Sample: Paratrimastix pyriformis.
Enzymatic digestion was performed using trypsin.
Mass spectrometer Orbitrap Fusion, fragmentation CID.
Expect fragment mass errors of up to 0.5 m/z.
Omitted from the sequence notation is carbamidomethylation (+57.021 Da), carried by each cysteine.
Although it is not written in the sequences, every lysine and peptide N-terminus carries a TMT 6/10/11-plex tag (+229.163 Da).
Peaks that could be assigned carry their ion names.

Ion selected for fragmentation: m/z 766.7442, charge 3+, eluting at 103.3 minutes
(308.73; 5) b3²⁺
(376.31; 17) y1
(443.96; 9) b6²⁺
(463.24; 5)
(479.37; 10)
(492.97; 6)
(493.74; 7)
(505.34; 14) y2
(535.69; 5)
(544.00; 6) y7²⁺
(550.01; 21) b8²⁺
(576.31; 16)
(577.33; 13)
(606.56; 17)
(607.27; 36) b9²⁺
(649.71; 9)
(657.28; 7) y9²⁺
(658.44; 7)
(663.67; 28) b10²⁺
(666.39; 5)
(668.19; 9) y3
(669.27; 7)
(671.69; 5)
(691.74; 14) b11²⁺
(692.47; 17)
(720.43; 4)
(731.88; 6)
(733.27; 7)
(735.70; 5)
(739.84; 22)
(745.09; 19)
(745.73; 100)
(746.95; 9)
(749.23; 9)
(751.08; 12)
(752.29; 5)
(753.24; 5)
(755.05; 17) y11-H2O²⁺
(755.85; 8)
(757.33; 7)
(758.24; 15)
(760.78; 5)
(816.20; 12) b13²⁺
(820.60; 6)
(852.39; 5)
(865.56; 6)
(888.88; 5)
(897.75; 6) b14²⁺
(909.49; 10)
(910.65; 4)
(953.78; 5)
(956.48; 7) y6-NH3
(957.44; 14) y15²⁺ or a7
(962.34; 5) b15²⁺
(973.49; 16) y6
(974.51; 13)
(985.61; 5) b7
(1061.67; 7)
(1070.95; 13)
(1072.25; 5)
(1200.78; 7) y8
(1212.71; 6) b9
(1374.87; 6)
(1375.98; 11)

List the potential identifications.
RDDGVNVINIGM(+15.99)TYEK
Confidence in the match: 99%

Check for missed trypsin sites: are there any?
Cleavage did not occur after R1; the total is 1.

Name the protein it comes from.
Small ribosomal subunit protein uS2 (PAPYR_6278, A0ABQ8UFG5), residues 353 to 368.

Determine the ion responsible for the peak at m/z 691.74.
The signal at m/z 691.74 corresponds to b11²⁺, namely the first 11 residues (RDDGVNVINIG), charge 2+.